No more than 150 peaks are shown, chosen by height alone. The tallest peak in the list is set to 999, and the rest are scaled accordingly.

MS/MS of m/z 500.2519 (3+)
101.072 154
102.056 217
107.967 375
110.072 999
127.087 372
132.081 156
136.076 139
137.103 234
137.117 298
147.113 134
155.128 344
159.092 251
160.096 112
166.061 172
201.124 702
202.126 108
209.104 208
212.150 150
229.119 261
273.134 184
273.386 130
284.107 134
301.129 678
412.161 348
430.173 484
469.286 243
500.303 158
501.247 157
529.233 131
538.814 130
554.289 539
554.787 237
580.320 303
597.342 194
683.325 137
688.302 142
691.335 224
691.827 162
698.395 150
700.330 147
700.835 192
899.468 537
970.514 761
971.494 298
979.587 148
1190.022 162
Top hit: VEYHAGGSTQNSIK[Label:13C(6)15N(2)]
ID confidence: 0.99
Close rivals: none found
Monoisotopic mass: 1497.7303 Da | Mass error: +2.4 ppm | Intensity explained: 73% | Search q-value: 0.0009 | From protein: Adenosine kinase (ADK, P55263) | Protein positions: 75-88 | Protein's organism: Homo sapiens | Measured neutral mass: 1497.734 Da | Order taken from the database: G6-S8, N11-I13
Assignments:
* 110.072 = imm. H
* 970.514 = y10+
* 201.124 = a2+
* 301.129 = int. YH
* 554.289 = y11++
* 899.468 = y9+
* 430.173 = int. EYH
* 412.161 = int. EYH-H2O
* 155.128 = y1+
* 580.320 = y5-NH3+
* 137.117 = y1-H2O+
* 229.119 = b2+
* 469.286 = y4+
* 554.787 = y11++ isotope
* 691.335 = y13-H2O++
* 102.056 = imm. E
* 209.104 = int. HA
* 597.342 = y5+
* 700.835 = y13++ isotope
* 273.134 = int. YH-CO
* 691.827 = y13-NH3++
* 501.247 = a4+
* 101.072 = imm. Q
* 698.395 = y6+
* 700.330 = y13++
* 136.076 = imm. Y
* 529.233 = b4+
* 202.126 = a2+ isotope

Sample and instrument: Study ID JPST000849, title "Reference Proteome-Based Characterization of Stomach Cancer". Taxon: Homo sapiens. Sample details: strain: MKN-74; material: cells; health: stomach cancer; fraction: fraction 7. Cleaved with trypsin. Acquired on Q Exactive with HCD.